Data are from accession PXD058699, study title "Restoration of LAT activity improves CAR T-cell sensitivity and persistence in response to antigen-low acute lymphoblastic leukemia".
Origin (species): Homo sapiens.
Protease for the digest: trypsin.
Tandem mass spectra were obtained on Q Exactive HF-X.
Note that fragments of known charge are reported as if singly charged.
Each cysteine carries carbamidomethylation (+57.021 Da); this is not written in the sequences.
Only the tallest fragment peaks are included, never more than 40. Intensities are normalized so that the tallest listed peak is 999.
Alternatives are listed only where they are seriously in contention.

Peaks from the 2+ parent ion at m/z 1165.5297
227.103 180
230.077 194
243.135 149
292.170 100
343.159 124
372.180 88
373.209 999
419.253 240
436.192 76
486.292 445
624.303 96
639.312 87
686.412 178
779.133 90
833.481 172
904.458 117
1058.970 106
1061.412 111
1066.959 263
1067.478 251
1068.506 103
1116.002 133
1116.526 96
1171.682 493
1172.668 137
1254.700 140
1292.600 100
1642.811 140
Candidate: IEEAM[Oxidation]DGSET[Phospho]PQLFTVLPEK
P(correct): 70%
Alternative assignments: IEEAM[Oxidation]DGS[Phospho]ETPQLFTVLPEK 15%
Protein's organism: Homo sapiens
Peaks accounted for for the first candidate:
int PE: 227.103
b2: 243.135
b3: 372.180
y3: 373.209
y4: 486.292
y6: 686.412
y7: 833.481
b10-H3PO4: 1061.412
y10: 1171.682
y11-H3PO4: 1254.700
y15-H3PO4: 1642.811